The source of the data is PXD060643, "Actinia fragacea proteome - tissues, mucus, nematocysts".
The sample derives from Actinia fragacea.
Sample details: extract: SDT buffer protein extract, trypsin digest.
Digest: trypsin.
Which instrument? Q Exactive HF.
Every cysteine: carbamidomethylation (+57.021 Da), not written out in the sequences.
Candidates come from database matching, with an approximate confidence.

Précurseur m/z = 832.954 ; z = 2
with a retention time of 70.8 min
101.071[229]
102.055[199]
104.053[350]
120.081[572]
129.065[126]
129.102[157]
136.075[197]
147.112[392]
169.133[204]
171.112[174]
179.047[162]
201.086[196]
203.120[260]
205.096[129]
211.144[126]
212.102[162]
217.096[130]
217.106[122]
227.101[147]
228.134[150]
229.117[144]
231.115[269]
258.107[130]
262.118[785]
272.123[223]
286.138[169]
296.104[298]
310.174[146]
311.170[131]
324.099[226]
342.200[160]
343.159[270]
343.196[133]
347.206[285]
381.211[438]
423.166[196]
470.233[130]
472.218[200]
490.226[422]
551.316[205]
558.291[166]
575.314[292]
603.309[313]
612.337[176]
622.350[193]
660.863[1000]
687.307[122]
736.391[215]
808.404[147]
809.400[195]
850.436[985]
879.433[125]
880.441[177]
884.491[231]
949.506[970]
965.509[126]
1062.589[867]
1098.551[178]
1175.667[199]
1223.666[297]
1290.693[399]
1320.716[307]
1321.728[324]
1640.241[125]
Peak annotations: 850.436: y8, 949.506: y9, 1062.589: y10, 262.118: b3, 120.081: imm. F, 381.211: y3, 490.226: b5, 1290.693: y12, 147.112: y1, 603.309: b6, 575.314: a6, 343.159: internal GGLD, 101.071: internal AG-CO, 736.391: y7, 551.316: y5, 472.218: b5-H2O, 1175.667: y11, 136.075: imm. Y, 622.350: y6, 171.112: internal GL, 286.138: internal GLD, 342.200: internal LDL, 129.102: y1-H2O, 228.134: internal GGL, 310.174: y2, 229.117: internal LD, 205.096: b2, 129.065: internal AG
Ranked matches: {"FGGLDLLVNNAGIAYK": "firm, 99%"}
Chemical formula: C77H121N19O22
Calculated mass: 1663.8934 Da
Explained intensity: 55%
Backbone bonds with an ion: 13 of 15
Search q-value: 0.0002
Protein match: carbonyl reductase (NADPH) (LOC116298141, A0A6P8I3G2)
Protein positions: 79-94
Termini: one end was not made by the enzyme